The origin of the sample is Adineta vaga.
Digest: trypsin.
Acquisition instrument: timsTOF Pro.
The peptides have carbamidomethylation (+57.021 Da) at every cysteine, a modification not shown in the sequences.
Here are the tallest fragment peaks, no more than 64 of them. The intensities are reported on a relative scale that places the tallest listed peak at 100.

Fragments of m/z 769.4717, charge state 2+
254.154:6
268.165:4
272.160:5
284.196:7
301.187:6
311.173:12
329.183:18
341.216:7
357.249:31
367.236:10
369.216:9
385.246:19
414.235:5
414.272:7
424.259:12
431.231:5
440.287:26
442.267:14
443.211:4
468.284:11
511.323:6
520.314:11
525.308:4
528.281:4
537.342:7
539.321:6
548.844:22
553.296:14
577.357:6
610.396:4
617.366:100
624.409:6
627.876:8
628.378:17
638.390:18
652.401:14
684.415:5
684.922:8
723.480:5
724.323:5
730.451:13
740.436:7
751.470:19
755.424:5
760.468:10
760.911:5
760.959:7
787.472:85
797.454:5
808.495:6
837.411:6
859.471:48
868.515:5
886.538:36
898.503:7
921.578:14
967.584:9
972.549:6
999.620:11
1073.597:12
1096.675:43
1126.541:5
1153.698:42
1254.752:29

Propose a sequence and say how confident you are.
IGITGPIVGIPYPLK 0.99

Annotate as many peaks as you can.
268.165 GPI internal, 272.160 GIT internal, 284.196 b3, 329.183 GITG internal, 357.249 y3, 367.236 b4-H2O, 369.216 ITGP internal, 385.246 b4, 414.272 a5, 424.259 b5-H2O, 431.231 GIPY internal, 442.267 b5, 511.323 a6, 520.314 y4, 539.321 b6, 548.844 y10²⁺, 577.357 y11²⁺, 617.366 y5, 624.409 a7, 627.876 y12²⁺, 652.401 b7, 684.415 y13²⁺, 684.922 y13²⁺ isotope, 723.480 a8, 730.451 y6, 751.470 b8, 760.468 precursor-H2O²⁺, 760.959 precursor-NH3²⁺, 787.472 y7, 808.495 b9, 886.538 y8, 921.578 b10, 999.620 y9, 1096.675 y10, 1153.698 y11, 1254.752 y12